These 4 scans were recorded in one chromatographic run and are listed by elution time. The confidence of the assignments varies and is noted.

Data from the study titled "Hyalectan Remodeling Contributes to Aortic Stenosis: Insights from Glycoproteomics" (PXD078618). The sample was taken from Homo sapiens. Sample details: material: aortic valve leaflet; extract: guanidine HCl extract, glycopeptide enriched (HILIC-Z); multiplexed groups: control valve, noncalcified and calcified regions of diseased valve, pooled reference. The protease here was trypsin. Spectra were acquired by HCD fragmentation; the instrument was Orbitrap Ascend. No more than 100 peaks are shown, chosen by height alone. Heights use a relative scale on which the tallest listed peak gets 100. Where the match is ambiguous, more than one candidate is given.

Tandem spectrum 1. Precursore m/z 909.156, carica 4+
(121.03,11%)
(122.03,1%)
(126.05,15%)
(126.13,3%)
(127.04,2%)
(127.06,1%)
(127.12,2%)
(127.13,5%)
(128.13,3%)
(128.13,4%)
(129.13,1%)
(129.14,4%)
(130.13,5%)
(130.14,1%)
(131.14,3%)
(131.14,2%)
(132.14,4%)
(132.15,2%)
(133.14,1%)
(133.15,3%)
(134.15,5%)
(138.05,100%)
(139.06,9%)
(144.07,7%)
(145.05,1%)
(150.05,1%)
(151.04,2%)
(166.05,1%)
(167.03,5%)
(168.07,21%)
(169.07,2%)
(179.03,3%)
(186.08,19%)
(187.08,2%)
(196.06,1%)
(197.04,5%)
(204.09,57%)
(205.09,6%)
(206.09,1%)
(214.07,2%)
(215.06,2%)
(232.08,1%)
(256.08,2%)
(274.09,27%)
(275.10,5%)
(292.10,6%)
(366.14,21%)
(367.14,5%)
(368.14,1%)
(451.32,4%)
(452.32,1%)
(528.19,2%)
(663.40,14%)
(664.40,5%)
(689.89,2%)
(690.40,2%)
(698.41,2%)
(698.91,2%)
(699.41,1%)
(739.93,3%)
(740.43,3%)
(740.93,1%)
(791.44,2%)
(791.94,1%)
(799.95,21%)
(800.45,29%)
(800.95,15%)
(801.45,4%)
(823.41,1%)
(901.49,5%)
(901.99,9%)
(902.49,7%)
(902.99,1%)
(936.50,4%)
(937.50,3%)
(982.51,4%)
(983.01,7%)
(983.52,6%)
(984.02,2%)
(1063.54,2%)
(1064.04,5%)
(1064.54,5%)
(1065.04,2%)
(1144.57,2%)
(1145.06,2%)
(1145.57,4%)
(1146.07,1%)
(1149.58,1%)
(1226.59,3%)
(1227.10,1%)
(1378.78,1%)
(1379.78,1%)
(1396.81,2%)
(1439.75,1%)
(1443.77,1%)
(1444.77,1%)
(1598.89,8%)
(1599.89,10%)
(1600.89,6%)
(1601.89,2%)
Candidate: (tmtpro)-N(HexNAc4Hex7NeuAc1)NSIPDK(tmtpro) - highly likely
PTMs: a TMTpro tag on the N-terminus, an N-glycan of composition HexNAc4Hex7NeuAc1 on N1 and a TMTpro tag on K7; Backbone bonds with an ion: 2 of 6; Observed mass: 3632.595 Da
Peak identities:
m/z 126.13: reporter ion
m/z 127.12: reporter ion
m/z 127.13: reporter ion
m/z 128.13: reporter ion
m/z 128.13: reporter ion
m/z 129.13: reporter ion
m/z 129.14: reporter ion
m/z 130.13: reporter ion
m/z 130.14: reporter ion
m/z 131.14: reporter ion
m/z 131.14: reporter ion
m/z 132.14: reporter ion
m/z 132.15: reporter ion
m/z 133.14: reporter ion
m/z 133.15: reporter ion
m/z 134.15: reporter ion
m/z 138.05: oxonium HexNAc fragment
m/z 139.06: oxonium HexNAc fragment 13C
m/z 144.07: oxonium HexNAc fragment
m/z 168.07: oxonium HexNAc-2H2O
m/z 169.07: oxonium HexNAc-2H2O 13C
m/z 186.08: oxonium HexNAc-H2O
m/z 187.08: oxonium HexNAc-H2O 13C
m/z 204.09: oxonium HexNAc
m/z 205.09: oxonium HexNAc 13C
m/z 206.09: oxonium HexNAc 13C2
m/z 274.09: oxonium NeuAc-H2O
m/z 275.10: oxonium NeuAc-H2O 13C
m/z 292.10: oxonium NeuAc
m/z 366.14: oxonium HexHexNAc
m/z 367.14: oxonium HexHexNAc 13C
m/z 368.14: oxonium HexHexNAc 13C2
m/z 451.32: y1
m/z 452.32: y1 13C
m/z 528.19: oxonium Hex2HexNAc
m/z 663.40: y3
m/z 664.40: y3 13C
m/z 698.41: Y0^2+
m/z 698.91: Y0^2+ 13C
m/z 699.41: Y0^2+ 13C2
m/z 799.95: Y1^2+
m/z 800.45: Y1^2+ 13C
m/z 800.95: Y1^2+ 13C2
m/z 801.45: Y1^2+ 13C3
m/z 901.49: Y2^2+
m/z 901.99: Y2^2+ 13C
m/z 902.49: Y2^2+ 13C2
m/z 902.99: Y2^2+ 13C3
m/z 982.51: Y3^2+
m/z 983.01: Y3^2+ 13C
m/z 983.52: Y3^2+ 13C2
m/z 984.02: Y3^2+ 13C3
m/z 1063.54: Y4^2+
m/z 1064.04: Y4^2+ 13C
m/z 1064.54: Y4^2+ 13C2
m/z 1065.04: Y4^2+ 13C3
m/z 1144.57: Y5^2+
m/z 1145.06: Y5^2+ 13C
m/z 1145.57: Y5^2+ 13C2
m/z 1146.07: Y5^2+ 13C3
m/z 1598.89: Y1
m/z 1599.89: Y1 13C
m/z 1600.89: Y1 13C2
m/z 1601.89: Y1 13C3

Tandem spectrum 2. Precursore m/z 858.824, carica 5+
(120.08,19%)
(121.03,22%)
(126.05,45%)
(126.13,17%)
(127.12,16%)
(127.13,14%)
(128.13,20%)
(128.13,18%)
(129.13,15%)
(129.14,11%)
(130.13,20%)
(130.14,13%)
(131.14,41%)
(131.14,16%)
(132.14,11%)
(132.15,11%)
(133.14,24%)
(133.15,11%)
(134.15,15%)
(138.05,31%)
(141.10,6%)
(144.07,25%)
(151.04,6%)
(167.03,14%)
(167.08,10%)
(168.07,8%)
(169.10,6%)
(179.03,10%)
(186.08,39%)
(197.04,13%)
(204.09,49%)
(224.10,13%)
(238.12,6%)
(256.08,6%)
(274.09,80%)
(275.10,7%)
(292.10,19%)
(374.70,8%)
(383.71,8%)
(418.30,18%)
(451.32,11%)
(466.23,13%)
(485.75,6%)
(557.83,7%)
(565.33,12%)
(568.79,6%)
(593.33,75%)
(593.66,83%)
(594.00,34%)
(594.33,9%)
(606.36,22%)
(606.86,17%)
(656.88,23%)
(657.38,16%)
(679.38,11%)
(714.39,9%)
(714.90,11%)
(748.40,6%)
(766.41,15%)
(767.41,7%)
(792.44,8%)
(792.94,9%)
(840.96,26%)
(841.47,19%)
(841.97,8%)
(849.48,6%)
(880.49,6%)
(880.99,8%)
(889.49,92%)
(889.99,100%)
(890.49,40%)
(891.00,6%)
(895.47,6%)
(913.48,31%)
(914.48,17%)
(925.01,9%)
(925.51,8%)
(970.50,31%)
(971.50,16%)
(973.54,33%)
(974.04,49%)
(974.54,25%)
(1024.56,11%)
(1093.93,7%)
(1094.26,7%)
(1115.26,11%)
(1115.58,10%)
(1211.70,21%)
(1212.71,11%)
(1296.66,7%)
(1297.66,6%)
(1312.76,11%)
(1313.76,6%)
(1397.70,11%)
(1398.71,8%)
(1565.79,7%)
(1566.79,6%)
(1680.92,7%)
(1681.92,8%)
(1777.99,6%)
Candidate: (tmtpro)-IM(ox)NSFGPSAATPAPPGVDTPPPSRPEK(tmtpro) with O-linked sugar of composition HexNAc1Hex1NeuAc2 (+947.323 Da) (unlocalised) - highly likely
Observed mass: 4289.084 Da
Peak identities:
m/z 120.08: imm F
m/z 126.13: reporter ion
m/z 127.12: reporter ion
m/z 127.13: reporter ion
m/z 128.13: reporter ion
m/z 128.13: reporter ion
m/z 129.13: reporter ion
m/z 129.14: reporter ion
m/z 130.13: reporter ion
m/z 130.14: reporter ion
m/z 131.14: reporter ion
m/z 131.14: reporter ion
m/z 132.14: reporter ion
m/z 132.15: reporter ion
m/z 133.14: reporter ion
m/z 133.15: reporter ion
m/z 134.15: reporter ion
m/z 138.05: oxonium HexNAc fragment
m/z 141.10: int(PA-CO)
m/z 144.07: oxonium HexNAc fragment
m/z 168.07: oxonium HexNAc-2H2O
m/z 169.10: int(PA)
m/z 186.08: oxonium HexNAc-H2O
m/z 204.09: oxonium HexNAc
m/z 274.09: oxonium NeuAc-H2O
m/z 275.10: oxonium NeuAc-H2O 13C
m/z 292.10: oxonium NeuAc
m/z 418.30: b1
m/z 451.32: y1
m/z 466.23: int(PPGVD)
m/z 557.83: y7^2+
m/z 565.33: b2
m/z 593.33: y14^3+
m/z 593.66: y14^3+ 13C
m/z 594.00: y14^3+ 13C2
m/z 594.33: y14^3+ 13C3
m/z 606.36: y8^2+
m/z 606.86: y8^2+ 13C
m/z 656.88: y9^2+
m/z 657.38: y9^2+ 13C
m/z 679.38: b3
m/z 714.39: y10^2+
m/z 714.90: y10^2+ 13C
m/z 748.40: b4-H2O
m/z 766.41: b4
m/z 767.41: b4 13C
m/z 792.44: y12^2+
m/z 792.94: y12^2+ 13C
m/z 840.96: y13^2+
m/z 841.47: y13^2+ 13C
m/z 841.97: y13^2+ 13C2
m/z 849.48: b5-CH4SO
m/z 880.49: y14-H2O^2+
m/z 880.99: y14-H2O^2+ 13C
m/z 889.49: y14^2+
m/z 889.99: y14^2+ 13C
m/z 890.49: y14^2+ 13C2
m/z 891.00: y14^2+ 13C3
m/z 895.47: b5-H2O
m/z 913.48: b5
m/z 914.48: b5 13C
m/z 925.01: y15^2+
m/z 925.51: y15^2+ 13C
m/z 970.50: b6
m/z 971.50: b6 13C
m/z 973.54: y16^2+
m/z 974.04: y16^2+ 13C
m/z 974.54: y16^2+ 13C2
m/z 1211.70: y8
m/z 1212.71: y8 13C
m/z 1296.66: b10
m/z 1297.66: b10 13C
m/z 1312.76: y9
m/z 1313.76: y9 13C
m/z 1397.70: b11
m/z 1398.71: b11 13C
m/z 1565.79: b13
m/z 1566.79: b13 13C
m/z 1680.92: y13
m/z 1681.92: y13 13C
m/z 1777.99: y14

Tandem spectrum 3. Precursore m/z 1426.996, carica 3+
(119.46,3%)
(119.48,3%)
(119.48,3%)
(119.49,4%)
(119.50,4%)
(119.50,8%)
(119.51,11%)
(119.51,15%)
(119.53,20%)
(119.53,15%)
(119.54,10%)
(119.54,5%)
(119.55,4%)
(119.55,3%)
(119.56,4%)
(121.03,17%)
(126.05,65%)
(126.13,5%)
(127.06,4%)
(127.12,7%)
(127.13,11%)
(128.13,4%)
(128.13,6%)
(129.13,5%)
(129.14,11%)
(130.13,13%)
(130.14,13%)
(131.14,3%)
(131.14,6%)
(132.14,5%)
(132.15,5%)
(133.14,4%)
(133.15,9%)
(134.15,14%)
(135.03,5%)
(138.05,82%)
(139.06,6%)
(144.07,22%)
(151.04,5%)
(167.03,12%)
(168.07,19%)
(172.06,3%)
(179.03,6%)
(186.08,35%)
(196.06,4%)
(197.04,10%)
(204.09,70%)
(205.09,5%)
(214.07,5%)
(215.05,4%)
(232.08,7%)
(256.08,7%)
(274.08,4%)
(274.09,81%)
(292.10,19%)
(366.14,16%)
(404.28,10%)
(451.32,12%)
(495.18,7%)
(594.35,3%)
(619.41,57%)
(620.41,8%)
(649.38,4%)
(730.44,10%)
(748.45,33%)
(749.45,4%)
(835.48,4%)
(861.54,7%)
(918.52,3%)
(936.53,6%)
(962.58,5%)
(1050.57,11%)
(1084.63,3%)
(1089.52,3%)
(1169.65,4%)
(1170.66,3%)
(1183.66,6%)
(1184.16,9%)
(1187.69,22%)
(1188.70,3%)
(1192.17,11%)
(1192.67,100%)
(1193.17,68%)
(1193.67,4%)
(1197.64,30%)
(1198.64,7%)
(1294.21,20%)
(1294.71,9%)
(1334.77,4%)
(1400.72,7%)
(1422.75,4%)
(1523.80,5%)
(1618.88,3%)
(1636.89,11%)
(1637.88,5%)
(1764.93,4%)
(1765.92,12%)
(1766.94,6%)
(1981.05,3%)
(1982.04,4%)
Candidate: (tmtpro)-VSGTVSTNFPQTIEPAK(tmtpro) with O-linked sugar of composition HexNAc2Hex2NeuAc4 (+1894.646 Da); the site is not settled - highly likely
Observed mass: 4277.966 Da
Peak identities:
m/z 126.13: reporter ion
m/z 127.12: reporter ion
m/z 127.13: reporter ion
m/z 128.13: reporter ion
m/z 128.13: reporter ion
m/z 129.13: reporter ion
m/z 129.14: reporter ion
m/z 130.13: reporter ion
m/z 130.14: reporter ion
m/z 131.14: reporter ion
m/z 131.14: reporter ion
m/z 132.14: reporter ion
m/z 132.15: reporter ion
m/z 133.14: reporter ion
m/z 133.15: reporter ion
m/z 134.15: reporter ion
m/z 138.05: oxonium HexNAc fragment
m/z 139.06: oxonium HexNAc fragment 13C
m/z 144.07: oxonium HexNAc fragment
m/z 168.07: oxonium HexNAc-2H2O
m/z 186.08: oxonium HexNAc-H2O
m/z 204.09: oxonium HexNAc
m/z 205.09: oxonium HexNAc 13C
m/z 274.09: oxonium NeuAc-H2O
m/z 292.10: oxonium NeuAc
m/z 366.14: oxonium HexHexNAc
m/z 404.28: b1
m/z 451.32: y1
m/z 594.35: y8^2+
m/z 619.41: y3
m/z 620.41: y3 13C
m/z 649.38: b4
m/z 730.44: b5-H2O
m/z 748.45: b5
m/z 749.45: b5 13C
m/z 835.48: b6
m/z 861.54: y5
m/z 918.52: b7-H2O
m/z 936.53: b7
m/z 962.58: y6
m/z 1050.57: b8
m/z 1187.69: y8
m/z 1188.70: y8 13C
m/z 1192.67: Y0^2+
m/z 1193.17: Y0^2+ 13C
m/z 1193.67: Y0^2+ 13C2
m/z 1197.64: b9
m/z 1198.64: b9 13C
m/z 1294.21: Y1^2+
m/z 1294.71: Y1^2+ 13C
m/z 1334.77: y9
m/z 1422.75: b11
m/z 1523.80: b12
m/z 1618.88: b13-H2O
m/z 1636.89: b13
m/z 1637.88: b13 13C
m/z 1765.92: b14
m/z 1766.94: b14 13C
m/z 1981.05: y16
m/z 1982.04: y16 13C

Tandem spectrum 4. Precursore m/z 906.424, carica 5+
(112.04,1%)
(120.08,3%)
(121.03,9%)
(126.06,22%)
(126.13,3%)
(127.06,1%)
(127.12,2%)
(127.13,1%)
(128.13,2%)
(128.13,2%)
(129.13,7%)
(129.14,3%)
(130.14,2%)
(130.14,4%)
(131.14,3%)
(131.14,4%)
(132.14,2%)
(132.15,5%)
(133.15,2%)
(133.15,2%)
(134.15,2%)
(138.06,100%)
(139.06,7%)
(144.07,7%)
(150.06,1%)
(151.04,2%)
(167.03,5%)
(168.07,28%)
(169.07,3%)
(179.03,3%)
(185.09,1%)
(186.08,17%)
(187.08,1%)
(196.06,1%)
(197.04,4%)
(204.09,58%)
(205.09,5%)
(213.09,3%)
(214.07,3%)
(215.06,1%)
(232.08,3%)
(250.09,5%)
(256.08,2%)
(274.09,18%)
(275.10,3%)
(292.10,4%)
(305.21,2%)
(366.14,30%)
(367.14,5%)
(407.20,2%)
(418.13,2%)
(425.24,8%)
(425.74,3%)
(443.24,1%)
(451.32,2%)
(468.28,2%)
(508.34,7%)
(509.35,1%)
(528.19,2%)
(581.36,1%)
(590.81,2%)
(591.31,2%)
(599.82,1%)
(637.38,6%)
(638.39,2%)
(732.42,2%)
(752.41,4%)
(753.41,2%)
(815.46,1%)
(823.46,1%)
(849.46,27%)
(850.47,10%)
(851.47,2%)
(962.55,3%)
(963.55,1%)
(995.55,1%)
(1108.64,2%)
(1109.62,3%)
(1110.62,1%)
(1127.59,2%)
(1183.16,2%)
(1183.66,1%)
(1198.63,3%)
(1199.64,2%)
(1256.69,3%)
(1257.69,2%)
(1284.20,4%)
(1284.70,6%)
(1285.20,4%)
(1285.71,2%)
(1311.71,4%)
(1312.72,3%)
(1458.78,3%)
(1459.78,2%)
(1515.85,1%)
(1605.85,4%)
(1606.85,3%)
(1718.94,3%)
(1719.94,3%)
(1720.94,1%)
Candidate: no reliable match
Observed mass: 4527.084 Da